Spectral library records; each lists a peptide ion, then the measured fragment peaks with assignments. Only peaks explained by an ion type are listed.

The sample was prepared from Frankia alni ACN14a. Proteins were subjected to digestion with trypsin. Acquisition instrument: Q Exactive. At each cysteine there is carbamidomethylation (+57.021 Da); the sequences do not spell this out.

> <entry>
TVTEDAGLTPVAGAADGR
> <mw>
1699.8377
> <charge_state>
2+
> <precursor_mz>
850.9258
mz	I(rel)	Annotation
173.129	28	a_2
175.119	8	y_1
201.124	17	b_2
203.103	4	internal-TE-28
231.098	8	internal-TE
232.141	32	y_2
284.160	5	b_3-18
302.171	7	b_3
325.187	4	internal-PVAG
346.125	16	internal-TED
347.166	4	y_3
417.163	2	internal-TEDA
418.203	4	y_4
528.231	5	b_5-18
546.260	12	y_6
599.273	8	b_6-18
617.295	12	y_7
656.288	8	b_7-18
674.300	2	b_7
813.422	100	y_9
870.428	8	b_9-18
914.469	58	y_10
1027.556	16	y_11
1084.575	46	y_12
1270.633	16	y_14
1399.681	8	y_15
1500.725	8	y_16
$$$$
Confidence: very strong